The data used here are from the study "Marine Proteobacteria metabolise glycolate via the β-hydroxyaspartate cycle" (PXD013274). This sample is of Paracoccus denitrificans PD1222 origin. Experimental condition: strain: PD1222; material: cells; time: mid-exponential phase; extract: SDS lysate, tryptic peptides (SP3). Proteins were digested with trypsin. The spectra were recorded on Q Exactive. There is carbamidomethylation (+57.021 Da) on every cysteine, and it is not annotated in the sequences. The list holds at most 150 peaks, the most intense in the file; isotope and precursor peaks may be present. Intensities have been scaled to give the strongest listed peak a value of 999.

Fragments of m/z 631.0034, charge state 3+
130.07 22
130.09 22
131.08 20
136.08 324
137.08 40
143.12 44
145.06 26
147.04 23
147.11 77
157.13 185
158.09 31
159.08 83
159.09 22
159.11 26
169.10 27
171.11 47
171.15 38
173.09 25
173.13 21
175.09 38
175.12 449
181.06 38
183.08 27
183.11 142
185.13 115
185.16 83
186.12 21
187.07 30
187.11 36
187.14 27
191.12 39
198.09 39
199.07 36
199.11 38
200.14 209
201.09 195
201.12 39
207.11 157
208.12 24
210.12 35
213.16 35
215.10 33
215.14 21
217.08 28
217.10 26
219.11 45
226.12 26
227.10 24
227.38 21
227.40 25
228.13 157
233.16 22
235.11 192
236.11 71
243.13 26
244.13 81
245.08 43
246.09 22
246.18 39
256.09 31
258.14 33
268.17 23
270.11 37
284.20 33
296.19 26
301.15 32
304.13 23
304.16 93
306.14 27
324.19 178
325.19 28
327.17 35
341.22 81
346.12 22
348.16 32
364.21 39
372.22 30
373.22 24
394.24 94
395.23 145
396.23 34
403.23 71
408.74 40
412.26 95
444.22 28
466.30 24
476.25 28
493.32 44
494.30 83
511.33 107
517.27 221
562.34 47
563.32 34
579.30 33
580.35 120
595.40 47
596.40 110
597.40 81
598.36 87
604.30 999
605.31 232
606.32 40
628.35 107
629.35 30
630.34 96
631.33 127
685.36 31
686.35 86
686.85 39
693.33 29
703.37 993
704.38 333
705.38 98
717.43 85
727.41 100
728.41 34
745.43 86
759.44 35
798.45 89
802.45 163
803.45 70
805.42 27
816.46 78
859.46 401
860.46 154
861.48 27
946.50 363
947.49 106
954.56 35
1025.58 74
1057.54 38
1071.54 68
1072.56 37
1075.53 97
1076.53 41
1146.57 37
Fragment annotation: 175.12 [y1 +R], 304.16 [y2 +E], 403.23 [y3 +V], 517.27 [y4 +N], 604.30 [y5 +S], 703.37 [y6 +V], 859.46 [y8 +GV], 946.50 [y9 +S], 1075.53 [y10 +E], 1146.57 [y11 +A], 228.13 [b2 +QV], 341.22 [b3 +L], 412.26 [b4 +A], 511.33 [b5 +V], 598.36 [b6 +S], 745.43 [b7 +F], 816.46 [b8 +A], 158.09 [y1-NH3], 686.35 [y6-NH3], 210.12 [b2-H2O], 324.19 [b3-NH3], 394.24 [b4-H2O], 395.23 [b4-NH3], 493.32 [b5-H2O], 494.30 [b5-NH3], 580.35 [b6-H2O], 727.41 [b7-H2O], 798.45 [b8-H2O], 1071.54 [b11-H2O], 200.14 [a2], 717.43 [a7], 143.12 [int AV-CO], 145.06 [int SG], 157.13 [int LA-CO], 159.11 [int VS-CO], 169.10 [int VS-H2O], 171.11 [int AV], 173.09 [int AE-CO], 185.13 [int LA], 185.16 [int VL-CO], 187.11 [int VS], 191.12 [int FA-CO], 199.07 [int ES-H2O], 201.09 [int AE], 207.11 [int SF-CO], 213.16 [int VL], 217.08 [int ES], 217.10 [int SF-H2O], 219.11 [int FA], 226.12 [int SGV-H2O], 235.11 [int SF], 244.13 [int SGV], 258.14 [int AVS], 284.20 [int VLA], 301.15 [int VSN], 306.14 [int SFA], 348.16 [int FAE], 208.12 [int SF-CO 13C], 236.11 [int SF 13C], 396.23 [b4-NH3 13C], 605.31 [y5 13C], 704.38 [y6 13C], 705.38 [y6 13C2], 728.41 [b7-H2O 13C], 860.46 [y8 13C], 947.49 [y9 13C], 1076.53 [y10 13C]
Rank 1: QVLAVSFAESGVVSNVER - very high
Modifications: none; Molecular formula: C82H135N23O28; Share of listed intensity explained: 73%; Backbone bonds with an ion: 15 of 17; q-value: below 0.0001; Residues whose order the peaks leave open: Q1-V2, G11-V12